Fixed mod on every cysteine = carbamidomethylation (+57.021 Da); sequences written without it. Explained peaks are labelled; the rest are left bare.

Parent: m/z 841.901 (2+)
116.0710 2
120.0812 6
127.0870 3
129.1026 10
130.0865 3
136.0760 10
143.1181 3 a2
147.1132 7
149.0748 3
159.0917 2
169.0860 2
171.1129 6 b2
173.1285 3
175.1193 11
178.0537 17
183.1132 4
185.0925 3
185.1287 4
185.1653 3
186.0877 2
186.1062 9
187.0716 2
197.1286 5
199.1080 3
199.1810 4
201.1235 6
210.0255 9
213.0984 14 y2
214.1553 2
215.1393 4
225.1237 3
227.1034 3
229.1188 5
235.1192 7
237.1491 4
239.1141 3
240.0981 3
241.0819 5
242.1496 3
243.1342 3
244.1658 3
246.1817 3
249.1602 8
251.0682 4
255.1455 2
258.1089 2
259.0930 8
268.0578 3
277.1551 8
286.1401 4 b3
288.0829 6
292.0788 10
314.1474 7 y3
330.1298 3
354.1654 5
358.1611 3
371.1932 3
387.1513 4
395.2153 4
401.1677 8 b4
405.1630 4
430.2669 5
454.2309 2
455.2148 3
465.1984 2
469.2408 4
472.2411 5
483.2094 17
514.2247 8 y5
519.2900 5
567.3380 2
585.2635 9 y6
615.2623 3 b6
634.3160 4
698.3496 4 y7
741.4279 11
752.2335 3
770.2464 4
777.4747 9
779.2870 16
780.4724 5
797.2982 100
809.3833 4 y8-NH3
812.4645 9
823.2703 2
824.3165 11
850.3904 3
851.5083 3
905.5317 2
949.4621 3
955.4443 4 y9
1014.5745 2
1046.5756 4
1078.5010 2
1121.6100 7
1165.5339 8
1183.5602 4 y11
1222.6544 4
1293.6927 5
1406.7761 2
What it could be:
#1 LGDDVDLEQIAAETHG 90%
Modified residues: none
Elemental formula: C70H111N19O29
Share of listed intensity explained: 13%
Precursor neutral mass: 1681.787 Da

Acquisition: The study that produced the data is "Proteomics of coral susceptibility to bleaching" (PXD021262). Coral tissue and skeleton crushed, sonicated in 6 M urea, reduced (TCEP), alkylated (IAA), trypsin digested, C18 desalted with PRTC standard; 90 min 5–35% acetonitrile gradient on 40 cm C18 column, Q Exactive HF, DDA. Sample details: organism: Montipora capitata; material: coral tissue and skeletal matrix. Proteins were digested with trypsin. The experiment used HCD for fragmentation.